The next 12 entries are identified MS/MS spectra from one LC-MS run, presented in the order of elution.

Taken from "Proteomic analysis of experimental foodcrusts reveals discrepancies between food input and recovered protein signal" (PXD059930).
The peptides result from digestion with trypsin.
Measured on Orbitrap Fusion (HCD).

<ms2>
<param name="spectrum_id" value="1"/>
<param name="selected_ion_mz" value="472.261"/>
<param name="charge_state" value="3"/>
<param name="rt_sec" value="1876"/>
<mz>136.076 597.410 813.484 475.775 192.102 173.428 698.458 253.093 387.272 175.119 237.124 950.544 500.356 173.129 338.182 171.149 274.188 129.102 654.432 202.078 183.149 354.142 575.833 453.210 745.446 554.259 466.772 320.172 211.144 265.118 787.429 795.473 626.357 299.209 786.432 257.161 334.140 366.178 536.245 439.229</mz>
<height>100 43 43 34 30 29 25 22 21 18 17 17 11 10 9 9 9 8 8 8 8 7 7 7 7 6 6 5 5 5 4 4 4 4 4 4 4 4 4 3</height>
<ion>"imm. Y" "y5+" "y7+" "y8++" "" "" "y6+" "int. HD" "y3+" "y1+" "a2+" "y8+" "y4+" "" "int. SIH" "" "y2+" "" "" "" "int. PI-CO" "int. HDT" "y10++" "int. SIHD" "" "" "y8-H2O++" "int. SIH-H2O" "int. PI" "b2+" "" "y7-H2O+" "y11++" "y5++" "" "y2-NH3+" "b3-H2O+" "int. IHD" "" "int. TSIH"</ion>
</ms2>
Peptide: YTSIHDTPILVR (prob. 99%)
Backbone bonds with an ion: 10 of 11; Precursor neutral mass: 1413.761 Da

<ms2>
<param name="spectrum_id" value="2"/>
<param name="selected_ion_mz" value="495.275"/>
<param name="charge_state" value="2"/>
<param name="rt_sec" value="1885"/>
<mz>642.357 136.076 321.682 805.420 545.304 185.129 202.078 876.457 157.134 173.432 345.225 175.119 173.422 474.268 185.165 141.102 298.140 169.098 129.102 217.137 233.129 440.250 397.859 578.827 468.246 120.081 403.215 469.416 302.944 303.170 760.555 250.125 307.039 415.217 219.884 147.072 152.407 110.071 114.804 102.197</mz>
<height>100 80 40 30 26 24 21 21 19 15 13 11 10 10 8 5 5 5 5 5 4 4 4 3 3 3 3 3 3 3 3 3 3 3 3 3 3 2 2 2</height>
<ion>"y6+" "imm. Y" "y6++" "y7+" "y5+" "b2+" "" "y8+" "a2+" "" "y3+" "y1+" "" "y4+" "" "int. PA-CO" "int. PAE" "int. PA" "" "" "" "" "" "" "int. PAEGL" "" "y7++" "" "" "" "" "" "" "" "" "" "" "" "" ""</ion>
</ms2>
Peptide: IAYPAEGLR (prob. 99%)
Backbone bonds with an ion: 7 of 8; Source protein: Titin (LOC106582275, A0A1S3NZ45); Precursor neutral mass: 988.535 Da

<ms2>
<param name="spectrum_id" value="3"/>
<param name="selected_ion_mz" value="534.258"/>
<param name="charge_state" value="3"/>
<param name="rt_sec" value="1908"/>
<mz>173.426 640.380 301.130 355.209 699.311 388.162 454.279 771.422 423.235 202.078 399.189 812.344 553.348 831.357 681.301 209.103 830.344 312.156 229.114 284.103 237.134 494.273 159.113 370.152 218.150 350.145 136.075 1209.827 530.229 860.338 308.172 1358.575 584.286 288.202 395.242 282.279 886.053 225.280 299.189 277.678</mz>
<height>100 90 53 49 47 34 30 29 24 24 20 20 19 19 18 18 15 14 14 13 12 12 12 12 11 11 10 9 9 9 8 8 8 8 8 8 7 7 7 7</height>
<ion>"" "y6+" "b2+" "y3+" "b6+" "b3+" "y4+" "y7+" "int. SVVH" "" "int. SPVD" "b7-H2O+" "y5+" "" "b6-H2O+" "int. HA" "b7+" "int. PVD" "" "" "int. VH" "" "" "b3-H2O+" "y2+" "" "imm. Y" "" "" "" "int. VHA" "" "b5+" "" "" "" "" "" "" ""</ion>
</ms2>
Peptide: YHSPVDMMSVVHAK (prob. 99%)
Backbone bonds with an ion: 10 of 13; Source protein: Nebulin isoform X1 (LOC100194727, A0ABM3DPL0); Precursor neutral mass: 1599.752 Da

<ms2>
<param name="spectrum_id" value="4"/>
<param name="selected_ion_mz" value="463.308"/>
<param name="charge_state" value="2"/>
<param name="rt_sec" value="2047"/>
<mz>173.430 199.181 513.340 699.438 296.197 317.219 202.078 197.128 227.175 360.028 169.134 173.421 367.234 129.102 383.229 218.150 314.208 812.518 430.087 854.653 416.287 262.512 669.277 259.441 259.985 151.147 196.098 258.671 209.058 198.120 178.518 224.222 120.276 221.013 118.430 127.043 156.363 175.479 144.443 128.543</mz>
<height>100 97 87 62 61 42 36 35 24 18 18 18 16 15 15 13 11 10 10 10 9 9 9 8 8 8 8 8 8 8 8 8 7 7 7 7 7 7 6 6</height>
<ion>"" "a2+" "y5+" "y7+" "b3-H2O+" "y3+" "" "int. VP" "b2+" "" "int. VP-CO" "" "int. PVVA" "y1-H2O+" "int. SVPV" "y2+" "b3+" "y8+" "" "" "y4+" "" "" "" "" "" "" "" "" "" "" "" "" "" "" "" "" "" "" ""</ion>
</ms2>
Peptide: LLSVPVVAK (prob. 99%)
Backbone bonds with an ion: 7 of 8; Source protein: Titin isoform X1 (ttn.2, A0A1S3PNJ9); Precursor neutral mass: 924.601 Da

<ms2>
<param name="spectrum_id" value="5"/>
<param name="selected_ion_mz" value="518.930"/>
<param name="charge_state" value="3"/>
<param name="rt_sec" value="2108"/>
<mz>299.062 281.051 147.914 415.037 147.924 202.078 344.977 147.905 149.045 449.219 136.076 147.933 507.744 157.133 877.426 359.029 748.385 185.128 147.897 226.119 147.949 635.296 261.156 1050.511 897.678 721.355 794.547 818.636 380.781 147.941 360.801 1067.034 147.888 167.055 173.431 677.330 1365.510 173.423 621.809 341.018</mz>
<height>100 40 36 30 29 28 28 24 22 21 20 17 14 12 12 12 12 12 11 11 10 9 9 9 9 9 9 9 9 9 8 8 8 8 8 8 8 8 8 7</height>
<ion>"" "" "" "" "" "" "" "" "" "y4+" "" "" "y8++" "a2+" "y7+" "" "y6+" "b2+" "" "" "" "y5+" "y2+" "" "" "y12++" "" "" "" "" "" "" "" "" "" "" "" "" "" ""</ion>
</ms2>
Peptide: LAENIHELWGMNK (prob. 99%)
Backbone bonds with an ion: 8 of 12; Precursor neutral mass: 1553.768 Da

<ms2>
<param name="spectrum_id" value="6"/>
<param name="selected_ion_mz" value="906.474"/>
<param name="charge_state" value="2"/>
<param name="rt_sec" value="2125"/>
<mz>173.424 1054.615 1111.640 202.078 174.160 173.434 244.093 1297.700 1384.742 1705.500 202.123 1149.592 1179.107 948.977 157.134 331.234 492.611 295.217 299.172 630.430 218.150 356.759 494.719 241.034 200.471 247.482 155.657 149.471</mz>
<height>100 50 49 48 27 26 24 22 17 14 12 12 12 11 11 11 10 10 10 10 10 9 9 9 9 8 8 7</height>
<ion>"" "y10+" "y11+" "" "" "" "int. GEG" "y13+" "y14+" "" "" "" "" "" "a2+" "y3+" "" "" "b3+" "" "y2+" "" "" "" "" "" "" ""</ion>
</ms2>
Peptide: AINESGEGPPSELTVIAK (prob. 90%)
Backbone bonds with an ion: 7 of 17; Precursor neutral mass: 1810.933 Da

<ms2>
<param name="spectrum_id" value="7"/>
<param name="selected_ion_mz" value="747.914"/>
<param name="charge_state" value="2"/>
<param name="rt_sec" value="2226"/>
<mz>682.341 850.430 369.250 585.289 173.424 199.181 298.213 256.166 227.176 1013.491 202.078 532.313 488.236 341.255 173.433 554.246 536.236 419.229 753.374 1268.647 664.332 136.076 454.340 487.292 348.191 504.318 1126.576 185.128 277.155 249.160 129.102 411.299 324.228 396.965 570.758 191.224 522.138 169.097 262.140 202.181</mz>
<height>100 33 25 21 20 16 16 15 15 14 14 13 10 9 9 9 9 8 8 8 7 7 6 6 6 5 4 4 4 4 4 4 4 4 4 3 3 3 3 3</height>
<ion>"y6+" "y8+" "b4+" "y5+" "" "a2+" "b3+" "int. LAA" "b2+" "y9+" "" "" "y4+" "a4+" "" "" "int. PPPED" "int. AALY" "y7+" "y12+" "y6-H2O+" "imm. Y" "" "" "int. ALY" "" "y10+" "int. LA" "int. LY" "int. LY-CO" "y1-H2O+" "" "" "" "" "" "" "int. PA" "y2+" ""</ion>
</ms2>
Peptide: ILAALYPAPPPEDK (prob. 99%)
Backbone bonds with an ion: 10 of 13; Source protein: Myosin heavy chain, fast skeletal muscle (LOC123725408, A0ABM3CJB6); Precursor neutral mass: 1493.813 Da

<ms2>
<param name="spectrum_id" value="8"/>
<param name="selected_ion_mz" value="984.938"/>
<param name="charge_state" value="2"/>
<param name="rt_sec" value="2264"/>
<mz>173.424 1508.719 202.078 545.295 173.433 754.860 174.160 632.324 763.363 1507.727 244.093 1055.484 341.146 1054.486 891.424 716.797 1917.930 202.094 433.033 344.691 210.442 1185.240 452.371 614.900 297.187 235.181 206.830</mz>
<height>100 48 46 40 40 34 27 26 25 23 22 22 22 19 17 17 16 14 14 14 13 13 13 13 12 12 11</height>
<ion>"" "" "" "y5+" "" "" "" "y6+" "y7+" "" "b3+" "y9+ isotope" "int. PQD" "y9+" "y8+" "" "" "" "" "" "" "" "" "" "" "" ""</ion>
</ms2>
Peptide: AGDMSPQDIYQMSPSDVK (prob. 90%)
Backbone bonds with an ion: 6 of 17; Source protein: Phosphorylase b kinase regulatory subunit (LOC106587291, A0A1S3PTJ6); Precursor neutral mass: 1967.861 Da

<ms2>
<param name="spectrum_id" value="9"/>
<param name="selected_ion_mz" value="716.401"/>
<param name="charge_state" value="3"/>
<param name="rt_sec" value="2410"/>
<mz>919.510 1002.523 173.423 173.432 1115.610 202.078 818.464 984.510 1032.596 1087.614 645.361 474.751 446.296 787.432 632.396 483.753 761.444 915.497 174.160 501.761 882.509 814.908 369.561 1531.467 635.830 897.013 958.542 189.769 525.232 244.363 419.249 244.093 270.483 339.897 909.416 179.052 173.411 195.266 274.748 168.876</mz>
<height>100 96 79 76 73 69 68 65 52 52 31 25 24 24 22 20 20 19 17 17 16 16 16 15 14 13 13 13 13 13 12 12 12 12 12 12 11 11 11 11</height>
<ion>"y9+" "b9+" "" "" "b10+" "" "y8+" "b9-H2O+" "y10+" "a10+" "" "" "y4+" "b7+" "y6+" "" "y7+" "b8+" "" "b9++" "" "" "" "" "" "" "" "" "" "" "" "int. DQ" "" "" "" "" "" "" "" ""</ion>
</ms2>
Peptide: STTLRIDQSILTGESVSVIK (prob. 90%)
Backbone bonds with an ion: 9 of 19; Source protein: Calcium-transporting ATPase (atp2a1l, A0A1S3NFL1); Precursor neutral mass: 2146.181 Da

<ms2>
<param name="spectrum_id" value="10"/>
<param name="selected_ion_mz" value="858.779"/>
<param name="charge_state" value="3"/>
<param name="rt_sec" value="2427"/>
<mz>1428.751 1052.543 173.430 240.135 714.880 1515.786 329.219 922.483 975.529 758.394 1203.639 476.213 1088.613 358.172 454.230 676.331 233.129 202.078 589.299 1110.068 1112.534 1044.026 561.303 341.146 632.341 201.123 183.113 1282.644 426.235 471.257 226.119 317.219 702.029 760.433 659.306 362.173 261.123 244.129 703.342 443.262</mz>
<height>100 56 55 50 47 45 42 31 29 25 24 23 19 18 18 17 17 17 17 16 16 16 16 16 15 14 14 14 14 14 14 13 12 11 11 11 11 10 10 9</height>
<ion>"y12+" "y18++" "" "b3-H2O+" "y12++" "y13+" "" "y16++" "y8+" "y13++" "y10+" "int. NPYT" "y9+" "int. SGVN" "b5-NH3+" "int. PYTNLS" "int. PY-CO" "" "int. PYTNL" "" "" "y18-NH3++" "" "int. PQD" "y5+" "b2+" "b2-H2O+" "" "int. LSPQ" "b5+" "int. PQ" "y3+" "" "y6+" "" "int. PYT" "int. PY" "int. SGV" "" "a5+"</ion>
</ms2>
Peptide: LSGVNPYTNLSPQDITNKWEAVK (prob. 99%)
Backbone bonds with an ion: 11 of 22; Source protein: Alpha-actinin-3 isoform X1 (LOC106608893, A0A1S3SE06); Precursor neutral mass: 2573.315 Da

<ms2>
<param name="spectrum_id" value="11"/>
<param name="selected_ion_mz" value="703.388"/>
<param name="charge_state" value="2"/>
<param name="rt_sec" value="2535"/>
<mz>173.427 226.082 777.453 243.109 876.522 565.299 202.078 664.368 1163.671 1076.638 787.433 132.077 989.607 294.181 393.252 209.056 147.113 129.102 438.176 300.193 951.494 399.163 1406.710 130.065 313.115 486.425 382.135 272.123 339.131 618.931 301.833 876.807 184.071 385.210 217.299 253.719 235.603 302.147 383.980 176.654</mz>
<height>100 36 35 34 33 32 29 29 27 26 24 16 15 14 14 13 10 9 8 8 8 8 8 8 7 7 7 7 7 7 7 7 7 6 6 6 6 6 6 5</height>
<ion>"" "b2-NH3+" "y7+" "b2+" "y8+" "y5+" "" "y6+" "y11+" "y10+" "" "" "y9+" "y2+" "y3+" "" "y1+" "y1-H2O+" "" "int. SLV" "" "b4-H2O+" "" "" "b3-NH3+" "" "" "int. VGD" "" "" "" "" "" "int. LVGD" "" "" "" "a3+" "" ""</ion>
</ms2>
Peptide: NQSSLVLVGDVFK (prob. 99%)
Backbone bonds with an ion: 10 of 12; Source protein: Myomesin-2 isoform X1 (LOC100194684, A0A1S3L6A0); Precursor neutral mass: 1404.761 Da

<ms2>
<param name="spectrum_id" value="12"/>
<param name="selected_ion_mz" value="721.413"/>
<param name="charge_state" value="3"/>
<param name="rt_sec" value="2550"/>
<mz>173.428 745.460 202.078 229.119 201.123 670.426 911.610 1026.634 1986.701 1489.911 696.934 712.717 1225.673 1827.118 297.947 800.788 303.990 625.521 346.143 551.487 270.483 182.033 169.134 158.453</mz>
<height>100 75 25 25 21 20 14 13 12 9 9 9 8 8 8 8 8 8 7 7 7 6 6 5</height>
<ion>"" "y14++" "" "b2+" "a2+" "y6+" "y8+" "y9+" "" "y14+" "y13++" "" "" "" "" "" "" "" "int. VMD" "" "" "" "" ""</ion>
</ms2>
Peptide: VEVMDVPGPVLDLKPVVVTR (prob. 90%)
Backbone bonds with an ion: 6 of 19; Source protein: Titin (LOC106582275, A0A1S3NZ45); Precursor neutral mass: 2161.217 Da